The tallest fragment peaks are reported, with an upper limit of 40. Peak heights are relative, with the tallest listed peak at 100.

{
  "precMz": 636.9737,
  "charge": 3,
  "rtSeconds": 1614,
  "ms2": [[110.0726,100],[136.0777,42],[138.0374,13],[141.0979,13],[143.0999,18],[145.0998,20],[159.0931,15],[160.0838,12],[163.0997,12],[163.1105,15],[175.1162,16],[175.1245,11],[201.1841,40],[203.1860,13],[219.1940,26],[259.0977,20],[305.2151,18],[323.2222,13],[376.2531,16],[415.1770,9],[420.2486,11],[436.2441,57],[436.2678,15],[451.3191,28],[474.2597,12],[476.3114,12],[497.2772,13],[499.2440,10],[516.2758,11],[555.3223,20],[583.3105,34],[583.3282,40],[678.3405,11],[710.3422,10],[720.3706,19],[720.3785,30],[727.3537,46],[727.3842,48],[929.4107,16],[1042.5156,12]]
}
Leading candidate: [iTRAQ8plex]-MFHFISDPNHFGR - 0.99
Chemical formula: C81[13C]7H125N24[15N]O21S; Precursor mass error: -21.7 ppm; Bonds covered: 7 of 12
Peak assignments:
- y1+, 175.1162
- y4+, 516.2758
- y6+, 727.3537
- y8+, 929.4107
- y9+, 1042.5156
- b2+, 583.3282
- b3+, 720.3785
- y4-NH3+, 499.2440
- y6-NH3+, 710.3422
- a2+, 555.3223
- Imm-H, 110.0726

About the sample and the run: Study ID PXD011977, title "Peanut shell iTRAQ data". Sample origin: Arachis hypogaea. Conditions of this sample: run type: fraction series; material: shell; extract: high-pH reversed-phase peptide fraction; itraq channels: mixed treatment conditions. Protease: trypsin. Instrument for these spectra: TripleTOF 5600.